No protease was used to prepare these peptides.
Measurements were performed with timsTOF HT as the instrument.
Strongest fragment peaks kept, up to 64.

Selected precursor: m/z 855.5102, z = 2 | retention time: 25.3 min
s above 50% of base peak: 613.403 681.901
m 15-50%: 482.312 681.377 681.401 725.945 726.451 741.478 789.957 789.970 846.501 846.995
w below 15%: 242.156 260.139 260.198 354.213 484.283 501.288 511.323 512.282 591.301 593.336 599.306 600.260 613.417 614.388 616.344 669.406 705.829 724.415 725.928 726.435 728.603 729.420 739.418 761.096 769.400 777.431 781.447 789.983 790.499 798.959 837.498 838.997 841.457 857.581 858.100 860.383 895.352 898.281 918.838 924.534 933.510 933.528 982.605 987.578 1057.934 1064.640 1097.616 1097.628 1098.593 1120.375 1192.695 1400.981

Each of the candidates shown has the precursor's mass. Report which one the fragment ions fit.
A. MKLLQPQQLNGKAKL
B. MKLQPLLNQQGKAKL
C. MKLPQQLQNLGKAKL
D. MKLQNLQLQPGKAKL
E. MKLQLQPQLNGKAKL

D
Counting the matched b and y ions gives 6 for A, 7 for B, 6 for C, 10 for D and 7 for E.

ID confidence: 99%
Marked peaks: 260.139 [b2] | 260.198 [y2] | 354.213 [internal PGKA] | 482.312 [internal PGKAK] | 501.288 [b4] | 613.403 [y6] | 669.406 [y12²⁺] | 681.401 [b12-H2O²⁺] | 725.945 [y13²⁺] | 726.451 [y13²⁺ iso1] | 781.447 [b14-NH3²⁺] | 789.957 [b14²⁺] | 789.983 [y14²⁺] | 846.501 [precursor-H2O²⁺] | 846.995 [precursor-NH3²⁺] | 982.605 [y9] | 1097.616 [b9] | 1192.695 [y11-NH3]